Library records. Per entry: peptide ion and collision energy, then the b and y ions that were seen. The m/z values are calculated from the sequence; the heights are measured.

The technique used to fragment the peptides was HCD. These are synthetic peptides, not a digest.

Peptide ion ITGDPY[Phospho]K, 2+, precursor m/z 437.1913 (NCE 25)
215.139;0.36 [b2]
380.649;0.09 [y6^2+]
387.187;0.04 [b4]
390.142;0.02 [y2]
487.195;0.81 [y3]
602.222;0.07 [y4]
659.244;1.00 [y5]
760.291;0.94 [y6]

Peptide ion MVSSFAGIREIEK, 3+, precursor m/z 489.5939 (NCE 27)
147.113;0.03 [y1]
231.116;0.09 [b2]
276.155;0.02 [y2]
458.267;0.02 [y8^2+]
531.801;0.06 [y9^2+]
575.317;0.08 [y10^2+]
618.833;1.00 [y11^2+]
668.367;0.25 [y12^2+]
674.383;0.01 [y5]
844.489;0.03 [y7]
915.526;0.03 [y8]

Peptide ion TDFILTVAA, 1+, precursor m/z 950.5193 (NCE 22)
361.208;0.12 [y4]
364.150;0.23 [b3]
474.292;0.23 [y5]
477.234;0.73 [b4]
590.318;0.92 [b5]
691.366;0.92 [b6]
790.435;1.00 [b7]
861.472;0.88 [b8]

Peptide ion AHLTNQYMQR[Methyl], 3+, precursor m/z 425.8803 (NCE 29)
189.135;0.22 [y1]
209.103;0.28 [b2]
224.620;0.03 [y3^2+]
306.152;0.01 [y4^2+]
317.193;0.42 [y2]
322.187;0.24 [b3]
333.172;0.03 [b6^2+]
423.235;0.13 [b4]
448.234;1.00 [y3]
537.278;0.14 [b5]
611.297;0.41 [y4]
665.337;0.23 [b6]
828.400;0.01 [b7]

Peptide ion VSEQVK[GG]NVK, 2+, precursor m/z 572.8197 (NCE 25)
147.113;0.23 [y1]
187.108;0.22 [b2]
246.181;0.09 [y2]
360.224;0.27 [y3]
415.248;0.13 [y6^2+]
444.209;0.22 [b4]
479.769;0.36 [y7^2+]
523.285;1.00 [y8^2+]
543.277;0.18 [b5]
602.362;0.56 [y4]
701.430;0.41 [y5]
785.415;0.19 [b6]
829.489;0.53 [y6]
899.458;0.10 [b7]
958.532;0.53 [y7]
998.527;0.20 [b8]
1045.564;0.27 [y8]